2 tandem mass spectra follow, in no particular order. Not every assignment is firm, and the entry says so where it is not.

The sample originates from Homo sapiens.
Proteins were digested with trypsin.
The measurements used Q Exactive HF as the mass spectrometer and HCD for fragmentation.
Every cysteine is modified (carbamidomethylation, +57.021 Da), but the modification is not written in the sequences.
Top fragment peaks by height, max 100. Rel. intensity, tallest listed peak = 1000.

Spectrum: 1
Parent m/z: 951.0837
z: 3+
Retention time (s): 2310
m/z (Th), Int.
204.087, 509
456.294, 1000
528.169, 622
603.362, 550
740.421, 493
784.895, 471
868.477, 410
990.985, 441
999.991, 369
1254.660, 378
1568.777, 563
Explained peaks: 456.294 -> y4, 603.362 -> y5, 740.421 -> y6, 868.477 -> y7, 1254.660 -> y11, 1568.777 -> y15, 784.895 -> y15^2, 528.169 -> b7-H3PO4
Putative peptide: S[+79.9663]GGDGGDEVEGSGVGAGEGETVQHFPLAR
Confidence: 65%
Other possibilities: SGGDGGDEVEGS[+79.9663]GVGAGEGETVQHFPLAR (20%)
Same sequence; the site is what is uncertain.
Species: Homo sapiens; Measured neutral mass: 2850.229 Da

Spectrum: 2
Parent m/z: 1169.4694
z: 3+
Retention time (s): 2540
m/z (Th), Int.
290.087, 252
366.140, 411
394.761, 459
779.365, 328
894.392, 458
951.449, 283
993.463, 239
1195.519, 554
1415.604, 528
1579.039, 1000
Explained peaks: 779.365 -> y7, 894.392 -> y8, 993.463 -> y9, 1195.519 -> y11, 1415.604 -> y13
Putative peptide: ATEDFLGSSSGYSSEDDY[+79.9663]VGYSDVDQQSSSSR as its M+1 isotope
Confidence: 15%
Other possibilities: ATEDFLGSSSGY[+79.9663]SSEDDYVGYSDVDQQSSSSR as its M+1 isotope (15%); ATEDFLGS[+79.9663]SSGYSSEDDYVGYSDVDQQSSSSR as its M+1 isotope (5%); ATEDFLGSS[+79.9663]SGYSSEDDYVGYSDVDQQSSSSR as its M+1 isotope (5%)
Same sequence; the site is what is uncertain.
Measured neutral mass: 3505.386 Da (M+1 peak)